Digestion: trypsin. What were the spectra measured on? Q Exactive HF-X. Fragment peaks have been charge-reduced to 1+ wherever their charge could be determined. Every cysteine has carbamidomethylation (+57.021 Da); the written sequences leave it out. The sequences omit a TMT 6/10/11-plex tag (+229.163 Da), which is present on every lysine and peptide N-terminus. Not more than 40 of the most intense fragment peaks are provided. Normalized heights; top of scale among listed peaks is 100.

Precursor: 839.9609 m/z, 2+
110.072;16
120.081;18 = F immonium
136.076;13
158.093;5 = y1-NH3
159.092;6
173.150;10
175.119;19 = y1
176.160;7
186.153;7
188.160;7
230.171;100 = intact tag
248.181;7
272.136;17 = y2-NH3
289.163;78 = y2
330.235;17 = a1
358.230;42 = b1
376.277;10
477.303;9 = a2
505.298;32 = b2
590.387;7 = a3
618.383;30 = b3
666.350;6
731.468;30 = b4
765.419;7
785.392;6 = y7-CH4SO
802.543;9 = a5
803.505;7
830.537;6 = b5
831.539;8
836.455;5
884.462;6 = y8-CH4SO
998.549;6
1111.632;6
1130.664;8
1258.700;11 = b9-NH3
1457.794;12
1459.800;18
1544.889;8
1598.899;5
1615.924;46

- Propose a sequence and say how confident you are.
    QFILVM[+15.9949]NALDNR: 99%

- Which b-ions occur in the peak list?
  b1, b2, b3, b4 and b5.

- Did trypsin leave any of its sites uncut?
  None were missed.

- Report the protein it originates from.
  SUMO-activating enzyme subunit 2 (UBA2, Q9UBT2), residues 108 to 119.

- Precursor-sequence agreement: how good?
  The error is -0.2 ppm, given a calculated m/z of 839.9610.